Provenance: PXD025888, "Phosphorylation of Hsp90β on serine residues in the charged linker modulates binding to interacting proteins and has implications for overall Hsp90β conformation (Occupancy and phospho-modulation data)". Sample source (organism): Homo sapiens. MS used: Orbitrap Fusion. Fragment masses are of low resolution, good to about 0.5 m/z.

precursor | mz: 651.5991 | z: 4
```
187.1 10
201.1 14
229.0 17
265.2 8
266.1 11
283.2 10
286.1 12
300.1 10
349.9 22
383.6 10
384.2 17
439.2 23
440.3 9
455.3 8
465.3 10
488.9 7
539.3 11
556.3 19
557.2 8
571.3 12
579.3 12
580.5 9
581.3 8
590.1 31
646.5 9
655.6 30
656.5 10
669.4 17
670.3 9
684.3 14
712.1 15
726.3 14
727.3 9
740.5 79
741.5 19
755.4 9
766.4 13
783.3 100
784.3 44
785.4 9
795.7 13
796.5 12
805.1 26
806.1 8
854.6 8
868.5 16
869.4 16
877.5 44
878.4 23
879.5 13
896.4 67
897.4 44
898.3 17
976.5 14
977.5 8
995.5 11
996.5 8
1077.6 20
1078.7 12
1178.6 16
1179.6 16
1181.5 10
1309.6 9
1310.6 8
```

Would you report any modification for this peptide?
Yes, report a heavy SILAC label on K24.

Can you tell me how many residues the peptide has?
It contains 24 residues.

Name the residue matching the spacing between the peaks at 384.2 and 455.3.
gap=71.1; residue=alanine (A); residue mass=71.0

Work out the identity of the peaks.
283.2 y2, 384.2 y3, 455.3 y4, 556.3 y5, 669.4 y6, 877.5 y8, 439.2 y8^2, 976.5 y9, 488.9 y9^2, 1077.6 y10, 1178.6 y11, 590.1 y11^2, 1309.6 y12, 655.6 y12^2, 712.1 y13^2, 805.1 y15^2, 854.6 y16^2, 465.3 b4, 579.3 b5, 726.3 b6, 783.3 b7, 896.4 b8, 995.5 b9, 1181.5 b11, 265.2 y2-H2O, 266.1 y2-NH3, 868.5 a8, 539.3 y10^2 or y5-NH3, 740.5 y14^2 or y7, 557.2 y5 13C, 670.3 y6 13C, 784.3 b7 13C, 897.4 b8 13C, 996.5 b9 13C, 1078.7 y10 13C, 1310.6 y12 13C

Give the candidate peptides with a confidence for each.
1. VIHDNFGIVEGLMTTVHAITATQK[Label:13C(6)15N(2)] - 99%

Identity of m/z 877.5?
m/z 877.5 is y8: the last 8 residues (HAITATQK), charge 1+.

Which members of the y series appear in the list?
y2, y3, y4, y5, y6, y8, y9, y10, y11, y12, y13, y15 and y16.

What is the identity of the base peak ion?
mz=783.3; ion=b7; description=the first 7 residues (VIHDNFG), charge 1+

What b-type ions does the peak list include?
b4, b5, b6, b7, b8, b9 and b11.